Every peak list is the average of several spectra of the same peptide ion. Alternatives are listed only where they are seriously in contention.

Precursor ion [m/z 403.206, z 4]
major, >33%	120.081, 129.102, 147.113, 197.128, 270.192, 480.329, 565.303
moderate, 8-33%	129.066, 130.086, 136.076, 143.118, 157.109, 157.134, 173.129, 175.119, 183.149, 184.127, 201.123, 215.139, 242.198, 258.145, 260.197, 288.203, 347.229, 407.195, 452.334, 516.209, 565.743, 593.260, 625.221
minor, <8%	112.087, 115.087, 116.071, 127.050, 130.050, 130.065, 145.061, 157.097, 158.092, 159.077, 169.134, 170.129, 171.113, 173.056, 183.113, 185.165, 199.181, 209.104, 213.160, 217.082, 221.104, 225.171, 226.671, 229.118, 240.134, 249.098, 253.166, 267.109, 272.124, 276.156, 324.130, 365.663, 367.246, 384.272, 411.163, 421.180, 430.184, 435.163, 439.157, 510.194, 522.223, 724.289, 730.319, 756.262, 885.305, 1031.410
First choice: RIPIVGDEHADMEK, 99%
Mods: none; Intensity explained: 56%; Cleavages seen: 11 of 13; Species: Escherichia coli; Order not shown by the fragments: R1-I2, G6-D7
Peak labels: 112.087 = Imm-R-NH3, 129.102 = y_1-H2O, 130.086 = y_1-NH3, 145.061 = internal GD-CO, 147.113 = y_1, 157.097 = internal VG, 173.056 = internal GD, 175.119 = b_3-H2O^2, 184.127 = b_3^2, 185.165 = internal IV-CO, 209.104 = internal HA, 213.160 = internal IV, 242.198 = a_2, 249.098 = internal EH-H2O, 253.166 = b_2-NH3, 258.145 = y_2-H2O, 267.109 = internal EH, 270.192 = b_2, 272.124 = internal VGD, 276.156 = y_2, 324.130 = internal HAD, 365.663 = y_6^2, 367.246 = b_3, 407.195 = y_3, 421.180 = y_7-H2O^2, 430.184 = y_7^2, 439.157 = internal GDEH, 452.334 = a_4, 480.329 = b_4, 516.209 = y_9^2, 522.223 = y_4, 565.743 = y_10^2, 593.260 = y_5, 730.319 = y_6, 1031.410 = y_9

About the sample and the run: The origin of the sample is Escherichia coli. Fragmentation type: HCD.